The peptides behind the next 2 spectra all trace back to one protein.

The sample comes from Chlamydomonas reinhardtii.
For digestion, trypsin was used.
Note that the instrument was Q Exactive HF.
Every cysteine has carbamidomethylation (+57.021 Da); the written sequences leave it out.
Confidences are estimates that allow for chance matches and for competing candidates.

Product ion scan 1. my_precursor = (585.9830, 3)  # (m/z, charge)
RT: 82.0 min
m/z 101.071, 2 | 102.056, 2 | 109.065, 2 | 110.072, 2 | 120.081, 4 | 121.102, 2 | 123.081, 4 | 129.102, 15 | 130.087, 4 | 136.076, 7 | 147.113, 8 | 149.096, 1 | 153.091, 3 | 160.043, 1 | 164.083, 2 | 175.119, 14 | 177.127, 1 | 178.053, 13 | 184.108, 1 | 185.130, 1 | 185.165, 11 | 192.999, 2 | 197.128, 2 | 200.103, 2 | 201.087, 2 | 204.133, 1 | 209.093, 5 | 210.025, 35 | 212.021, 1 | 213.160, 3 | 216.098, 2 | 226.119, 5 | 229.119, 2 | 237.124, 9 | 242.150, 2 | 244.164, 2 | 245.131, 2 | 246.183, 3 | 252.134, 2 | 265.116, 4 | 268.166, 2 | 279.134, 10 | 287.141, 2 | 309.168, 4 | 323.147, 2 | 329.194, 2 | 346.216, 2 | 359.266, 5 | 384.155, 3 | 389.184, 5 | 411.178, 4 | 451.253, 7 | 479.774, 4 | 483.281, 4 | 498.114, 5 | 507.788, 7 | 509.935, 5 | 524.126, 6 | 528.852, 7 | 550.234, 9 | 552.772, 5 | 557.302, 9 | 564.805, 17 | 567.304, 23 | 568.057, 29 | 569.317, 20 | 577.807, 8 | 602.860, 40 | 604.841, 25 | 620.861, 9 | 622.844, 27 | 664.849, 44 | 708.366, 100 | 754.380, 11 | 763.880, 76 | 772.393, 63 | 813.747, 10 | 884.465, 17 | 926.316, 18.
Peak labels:
* 175.119 = y1
* 252.134 = y4^2+
* 507.788 = y9^2+
* 564.805 = y10^2+
* 664.849 = y12^2+
* 708.366 = y13^2+
* 772.393 = y14^2+
* 213.160 = b2
* 884.465 = y8-NH3
* 763.880 = y14-NH3^2+
* 185.165 = a2
* 201.087 = internal-AE
* 216.098 = internal-QS
* 229.119 = internal-EV
* 101.071 = immonium Q
* 102.056 = immonium E
Best match: IVQSAENLGEVLRGDR [0.99]

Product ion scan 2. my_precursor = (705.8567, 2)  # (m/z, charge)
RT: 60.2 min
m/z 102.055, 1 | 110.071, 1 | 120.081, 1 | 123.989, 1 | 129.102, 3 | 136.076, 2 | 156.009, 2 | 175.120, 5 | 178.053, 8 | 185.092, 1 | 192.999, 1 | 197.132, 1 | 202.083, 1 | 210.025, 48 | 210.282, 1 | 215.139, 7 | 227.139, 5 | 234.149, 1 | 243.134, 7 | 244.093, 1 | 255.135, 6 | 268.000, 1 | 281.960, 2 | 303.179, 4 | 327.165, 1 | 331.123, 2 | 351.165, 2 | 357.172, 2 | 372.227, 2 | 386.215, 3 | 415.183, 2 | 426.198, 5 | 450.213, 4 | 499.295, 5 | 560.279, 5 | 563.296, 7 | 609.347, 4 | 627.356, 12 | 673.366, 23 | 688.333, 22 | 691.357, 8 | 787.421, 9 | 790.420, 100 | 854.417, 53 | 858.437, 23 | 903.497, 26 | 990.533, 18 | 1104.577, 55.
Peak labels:
* 175.120 = y1
* 450.213 = y3
* 563.296 = y4
* 691.357 = y5
* 854.417 = y6
* 243.134 = b2
* 357.172 = b3
* 386.215 = y3-CH4SO
* 627.356 = y5-CH4SO
* 790.420 = y6-CH4SO
* 990.533 = y8-CH4SO
* 1104.577 = y9-CH4SO
* 426.198 = b4-H2O
* 215.139 = a2
* 102.055 = immonium E
* 136.076 = immonium Y
Best match: IENSLYQIQM(+15.99)R [0.99]

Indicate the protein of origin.
Transmembrane 9 superfamily member (CHLRE_10g439850v5, A8IIL1).

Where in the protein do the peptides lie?
IVQSAENLGEVLRGDR (66-81), IENSLYQIQMR (82-92).

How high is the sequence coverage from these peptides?
Covered residues: 27/639 (4%).